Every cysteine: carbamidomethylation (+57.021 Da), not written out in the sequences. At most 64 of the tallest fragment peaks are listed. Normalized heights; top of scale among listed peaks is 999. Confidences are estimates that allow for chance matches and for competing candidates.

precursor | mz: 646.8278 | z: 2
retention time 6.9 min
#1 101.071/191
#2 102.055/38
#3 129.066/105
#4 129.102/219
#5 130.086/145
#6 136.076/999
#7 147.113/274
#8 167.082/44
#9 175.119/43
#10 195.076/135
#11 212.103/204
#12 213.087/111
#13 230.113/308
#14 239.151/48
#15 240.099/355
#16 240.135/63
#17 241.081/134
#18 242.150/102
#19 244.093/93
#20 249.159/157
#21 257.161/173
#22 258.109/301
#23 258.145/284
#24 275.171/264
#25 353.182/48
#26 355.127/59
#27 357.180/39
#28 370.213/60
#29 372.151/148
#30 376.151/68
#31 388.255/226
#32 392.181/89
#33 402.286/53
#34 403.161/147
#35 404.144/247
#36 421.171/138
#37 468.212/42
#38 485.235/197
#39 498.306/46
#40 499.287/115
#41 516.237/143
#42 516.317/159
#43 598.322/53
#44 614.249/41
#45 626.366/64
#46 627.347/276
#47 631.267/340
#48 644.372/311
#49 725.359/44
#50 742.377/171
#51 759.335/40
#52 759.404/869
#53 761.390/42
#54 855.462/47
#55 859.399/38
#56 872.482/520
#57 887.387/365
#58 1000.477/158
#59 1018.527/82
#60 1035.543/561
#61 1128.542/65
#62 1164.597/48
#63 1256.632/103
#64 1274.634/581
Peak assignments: y1 +K (147.11), y2 +Q (275.17), y3 +L (388.26), y4 +Q (516.32), y5 +Q (644.37), y6 +D (759.40), y7 +L (872.48), y8 +Y (1035.54), y9 +E (1164.60), b2 +QE (258.11), b3 +Y (421.17), y1-18 (129.10), y1-17 (130.09), y2-18 (257.16), y2-17 (258.15), y4-18 (498.31), y4-17 (499.29), y5-17 (627.35), y6-17 (742.38), y7-17 (855.46), y8-17 (1018.53), b2-18 (240.10), b2-17 (241.08), b3-18 (403.16), b3-17 (404.14), b4-18 (516.24), b5-18 (631.27), b6-18 (759.34), b7-18 (887.39), b8-18 (1000.48), b9-18 (1128.54), a1 (101.07), a2 (230.11), int(QL) (242.15), int(DQ) (244.09), int(LDQ) (357.18), int(DQQ) (372.15), int(YLD) (392.18), int(LDQQ) (485.24), imm(E) (102.06), imm(Y) (136.08)
Proposed sequence: QEYLDQQLQK
Match probability: 99%
Modifications: none; Calculated monoisotopic mass: 1291.6408 Da; Precursor error: +0.2 ppm; Explained intensity: 81%; Bonds covered: 9 of 9; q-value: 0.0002; Neutral mass: 1291.641 Da; Order not shown by the fragments: none

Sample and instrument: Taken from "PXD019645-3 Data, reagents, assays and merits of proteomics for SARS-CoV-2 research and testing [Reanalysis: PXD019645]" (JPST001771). Recorded for this sample: material: cells. Proteolysis was carried out with trypsin. Measured on Orbitrap Fusion Lumos.